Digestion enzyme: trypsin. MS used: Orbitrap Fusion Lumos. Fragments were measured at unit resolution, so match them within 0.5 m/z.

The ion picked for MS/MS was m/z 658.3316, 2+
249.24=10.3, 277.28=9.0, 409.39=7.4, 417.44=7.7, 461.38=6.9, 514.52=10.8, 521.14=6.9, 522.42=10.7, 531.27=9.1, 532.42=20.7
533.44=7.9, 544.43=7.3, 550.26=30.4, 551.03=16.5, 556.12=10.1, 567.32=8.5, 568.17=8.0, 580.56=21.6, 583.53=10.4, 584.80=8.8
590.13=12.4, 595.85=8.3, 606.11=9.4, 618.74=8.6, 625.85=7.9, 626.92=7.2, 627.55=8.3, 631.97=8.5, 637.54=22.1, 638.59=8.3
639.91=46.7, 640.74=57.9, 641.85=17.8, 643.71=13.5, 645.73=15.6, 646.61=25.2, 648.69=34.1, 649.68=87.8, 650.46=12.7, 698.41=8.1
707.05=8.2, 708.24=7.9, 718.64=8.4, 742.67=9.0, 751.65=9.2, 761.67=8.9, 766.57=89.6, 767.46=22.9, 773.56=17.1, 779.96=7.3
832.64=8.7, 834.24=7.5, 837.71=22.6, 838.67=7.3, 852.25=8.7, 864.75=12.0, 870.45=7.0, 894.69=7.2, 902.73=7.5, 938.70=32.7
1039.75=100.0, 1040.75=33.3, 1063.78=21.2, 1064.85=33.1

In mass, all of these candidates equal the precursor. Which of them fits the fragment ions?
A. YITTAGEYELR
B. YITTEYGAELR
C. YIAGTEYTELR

Option A: YITTAGEYELR. Totals of matched b and y ions: 8 for A, 6 for B and 3 for C.

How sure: 0.99
Annotated peaks:
- y3, 417.44
- y4, 580.56
- y6, 766.57
- y7, 837.71
- y8, 938.70
- y9, 1039.75
- b2, 277.28
- b4-H2O, 461.38
- b5-H2O, 532.42
- b7-H2O, 718.64
- p-H2O^2, 649.68
- b5-H2O 13C, 533.44
- y6 13C, 767.46
- y7 13C, 838.67
- y9 13C, 1040.75